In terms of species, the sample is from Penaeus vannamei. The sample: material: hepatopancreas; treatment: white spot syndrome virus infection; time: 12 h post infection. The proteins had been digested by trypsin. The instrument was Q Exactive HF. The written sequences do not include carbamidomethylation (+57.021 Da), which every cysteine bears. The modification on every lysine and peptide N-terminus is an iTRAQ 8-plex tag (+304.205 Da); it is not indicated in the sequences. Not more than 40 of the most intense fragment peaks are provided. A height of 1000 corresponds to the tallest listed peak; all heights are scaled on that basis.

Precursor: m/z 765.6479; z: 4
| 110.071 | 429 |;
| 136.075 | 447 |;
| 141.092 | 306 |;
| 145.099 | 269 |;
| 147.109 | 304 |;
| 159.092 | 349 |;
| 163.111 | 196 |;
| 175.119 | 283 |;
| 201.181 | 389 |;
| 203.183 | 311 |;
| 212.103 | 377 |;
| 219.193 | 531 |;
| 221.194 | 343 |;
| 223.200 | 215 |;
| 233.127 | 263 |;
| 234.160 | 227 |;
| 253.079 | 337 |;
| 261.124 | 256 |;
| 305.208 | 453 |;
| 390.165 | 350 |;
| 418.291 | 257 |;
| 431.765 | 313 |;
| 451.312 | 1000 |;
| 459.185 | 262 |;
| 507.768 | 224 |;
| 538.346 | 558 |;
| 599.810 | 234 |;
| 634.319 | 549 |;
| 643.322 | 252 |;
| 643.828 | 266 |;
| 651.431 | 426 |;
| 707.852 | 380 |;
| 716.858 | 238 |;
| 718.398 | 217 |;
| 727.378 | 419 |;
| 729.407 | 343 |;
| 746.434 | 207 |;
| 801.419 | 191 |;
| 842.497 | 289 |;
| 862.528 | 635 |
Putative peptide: WHLVDDQSFPYESAAFPNLSK (prob. 90%)
Elemental formula: C128[13C]14H207N33[15N]2O40
Theoretical neutral mass: 3058.5650 Da
Precursor mass error: -0.8 ppm
Share of listed intensity explained: 53%
Bond coverage: 7 of 20
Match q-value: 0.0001
Neutral mass: 3058.562 Da
Specificity: one end was not made by the enzyme
Matched peaks:
110.07 immonium H
136.08 immonium Y
159.09 immonium W
212.10 int. PN
233.13 int. PY-CO
261.12 int. PY
390.17 int. PYE
431.77 y5(2+)
451.31 y1
538.35 y2
599.81 b7(2+)
634.32 b8-H2O(2+)
643.32 b8(2+)
643.83 b8(2+) isotope
651.43 y3
707.85 b9-H2O(2+)
716.86 b9(2+)
862.53 y5